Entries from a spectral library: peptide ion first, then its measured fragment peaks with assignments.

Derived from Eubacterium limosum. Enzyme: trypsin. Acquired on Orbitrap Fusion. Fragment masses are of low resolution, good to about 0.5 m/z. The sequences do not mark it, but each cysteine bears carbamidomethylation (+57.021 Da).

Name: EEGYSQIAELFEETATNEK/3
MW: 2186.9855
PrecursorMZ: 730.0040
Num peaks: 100
259.10 2
276.21 4 y2
373.10 3 y3-NH3
390.11 25 y3
391.25 5 y3+i
433.13 6
434.20 2
461.18 10 b4-H2O or y8^2
462.11 2
474.09 3
491.16 34 y4
492.22 8 y4+i
519.24 2
534.78 3 y9^2
548.14 2 b5-H2O
551.02 2
561.00 6
562.22 15 y5
563.30 4 y5+i
591.23 3 y10^2
625.28 4
634.36 8 b11^2
635.28 5
638.53 5
648.03 3
657.99 3
663.30 8 y6
664.36 4 y6+i
676.64 2
689.94 4
690.93 3
691.95 2
694.72 7
698.68 6
699.37 4
703.39 4
704.10 3
708.75 27
709.61 7
712.32 13
713.36 6
718.31 100
719.55 3
721.01 3
721.91 14
739.04 2
754.25 2
763.38 4 b13^2
764.30 3
775.42 4
789.38 6
790.38 2
791.05 2
792.40 10 y7
793.43 3 y7+i
794.62 3
804.83 9 b14-H2O^2
806.04 3
807.37 3 b7
812.13 4
813.99 21 b14^2
815.05 7
831.69 10
832.48 5
840.53 59 b15-H2O^2
841.43 15
846.57 23 y15-H2O^2
847.33 7
849.45 5
850.26 4
855.38 14 y15^2
856.26 4
878.25 5
882.75 2
891.01 14 b16-H2O^2
891.94 3
899.99 39 b16^2
900.92 18
921.38 8 y8
922.36 5 y8+i
947.90 4
948.91 3
956.43 4
957.33 2
965.53 3 y17^2
989.40 3 b9-H2O
1007.43 8 b9
1008.49 3 b9+i
1009.40 3
1012.52 5
1021.62 10 b18^2 or y18-NH3^2
1022.60 3
1068.49 5 y9
1069.52 2 y9+i
1102.48 4 b10-H2O
1120.46 7 b10
1121.46 7
1267.56 6 b11
1268.41 3 b11+i
1525.67 2 b13
Assignment confidence: confident, 99%

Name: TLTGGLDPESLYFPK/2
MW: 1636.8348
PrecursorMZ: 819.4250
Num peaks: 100
391.25 7 y3
412.33 5
444.21 12
525.35 9 b6-H2O
602.32 5
625.50 5
634.36 6
640.51 12
655.15 7
658.23 26 b7
663.66 4
680.41 19
684.30 5
690.53 5
696.54 6
712.45 60 y13^2
714.29 8
720.79 10
723.23 5
731.55 5
739.72 5
742.67 9
755.07 9
756.01 10
756.81 12
759.01 15
760.24 7
761.22 6
761.91 10
764.49 7
766.21 14
766.97 21
774.65 5
777.20 19
783.17 7
783.96 27
785.36 6
786.91 15
787.65 5
789.00 20
793.14 100
794.09 9
797.11 11
798.07 16
799.02 15
800.41 14
801.43 7
807.11 5
810.52 27 precursor-H2O^2
827.63 6
837.19 6
837.84 6
845.26 5
878.48 19
879.58 8
933.33 6
949.43 7
950.45 5
952.10 6
952.94 5
954.08 8
957.99 10
958.83 5
965.95 13
967.01 12
979.27 6
980.48 49 y8
981.33 23 y8+i
985.62 8
995.08 27
995.80 6
997.38 6
999.52 5
1000.52 7
1001.65 14
1002.60 6
1025.51 6
1036.49 13
1037.45 6
1056.91 7
1061.70 8
1094.65 5
1095.46 27 y9
1096.47 21 y9+i
1112.77 6
1121.83 7
1122.52 6
1171.53 5
1208.50 5 y10
1229.57 5 b12-H2O
1247.52 7
1265.55 9 y11
1266.70 9 y11+i
1284.72 7
1322.63 12 y12
1323.56 7 y12+i
1377.67 5
1394.62 8 b13
1395.83 8
1423.67 7 y13
Assignment confidence: confident, 99%

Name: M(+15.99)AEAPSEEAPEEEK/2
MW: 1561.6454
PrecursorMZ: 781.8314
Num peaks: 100
312.01 5
348.08 12 b3
419.29 6 b4
514.21 8
565.69 8
572.66 9
580.81 8
591.32 7
592.42 8
595.33 8
602.67 17
603.52 7
627.21 5
631.38 15 y5
632.86 8
637.03 9
649.34 12
650.00 18
652.49 16
659.32 13
663.90 7
667.23 7
667.89 13
670.11 6
672.24 22
673.27 9
675.80 5
677.15 5
680.07 9
686.33 22
693.45 9
696.75 12
701.62 8
702.42 10 y6
703.53 8
707.45 12
708.76 8
709.78 17
710.94 6
713.82 15
714.85 16
715.69 18
716.50 9
717.60 12
718.81 24
720.71 14
721.45 13
722.57 10
723.19 18
725.01 17
729.07 9
730.26 5
732.59 49 b7
733.34 25
734.46 22
735.71 13
736.77 7
737.95 6
740.26 16
741.14 17
743.45 9
745.13 6
745.78 30
746.89 17
749.90 23
753.08 10
754.02 12
754.77 22
758.26 14
759.24 9
761.34 16
763.18 100
763.84 80
764.66 45
766.52 12
768.66 12
770.34 10
771.53 34
772.94 34 precursor-H2O^2
819.93 6
840.96 7
900.51 7
922.46 10
932.41 10 b9
948.73 15
951.23 5
1002.26 7
1019.62 7
1030.25 11
1064.90 8
1144.48 82 y10
1145.51 15 y10+i
1183.25 5
1215.54 42 y11
1216.50 5 y11+i
1217.48 5
1233.50 5
1344.42 16 y12
1345.58 7 y12+i
1416.85 8
Assignment confidence: confident, 99%